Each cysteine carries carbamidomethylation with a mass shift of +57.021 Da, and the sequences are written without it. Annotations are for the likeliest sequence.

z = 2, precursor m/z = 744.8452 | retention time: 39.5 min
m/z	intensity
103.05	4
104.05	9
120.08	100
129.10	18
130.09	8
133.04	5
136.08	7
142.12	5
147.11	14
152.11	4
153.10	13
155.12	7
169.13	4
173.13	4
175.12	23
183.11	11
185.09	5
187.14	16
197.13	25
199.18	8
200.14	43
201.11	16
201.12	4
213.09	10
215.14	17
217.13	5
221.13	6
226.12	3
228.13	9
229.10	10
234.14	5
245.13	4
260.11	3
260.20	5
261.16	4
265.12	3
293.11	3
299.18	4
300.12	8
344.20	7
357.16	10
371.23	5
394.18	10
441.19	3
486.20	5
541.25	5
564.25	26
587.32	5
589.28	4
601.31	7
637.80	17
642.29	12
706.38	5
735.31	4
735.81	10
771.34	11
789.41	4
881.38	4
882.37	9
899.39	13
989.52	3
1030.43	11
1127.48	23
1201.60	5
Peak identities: 104.05 is imm(M) | 120.08 is imm(F) | 129.10 is y1-18 | 130.09 is y1-17 | 133.04 is imm(C(cam)) | 147.11 is y1 | 187.14 is a2 | 197.13 is b2-18 | 201.11 is internal PM-28 | 215.14 is b2 | 217.13 is internal FP-28 | 229.10 is internal PM | 234.14 is y2 | 245.13 is internal FP | 260.11 is internal MQ | 344.20 is b3-18 | 357.16 is internal PMQ | 394.18 is y3 | 441.19 is y7-18^2 | 486.20 is internal PMQE | 541.25 is y4 | 564.25 is y9^2 | 642.29 is y5 | 771.34 is y6 | 881.38 is y7-18 | 882.37 is y7-17 | 899.39 is y7 | 1030.43 is y8 | 1127.48 is y9
Rank 1: LTFPMQETFCSK (99%)
Mods: only the fixed ones | Molecular formula: C66H101N15O20S2 | Bond coverage: 10 of 11 | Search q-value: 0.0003 | Order taken from the database: L1-T2

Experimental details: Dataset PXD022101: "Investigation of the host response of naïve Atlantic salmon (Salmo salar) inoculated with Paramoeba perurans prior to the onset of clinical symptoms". The sample derives from Salmo salar. The proteins were cleaved with trypsin. The fragmentation method was HCD, and the measurements were made on Q Exactive.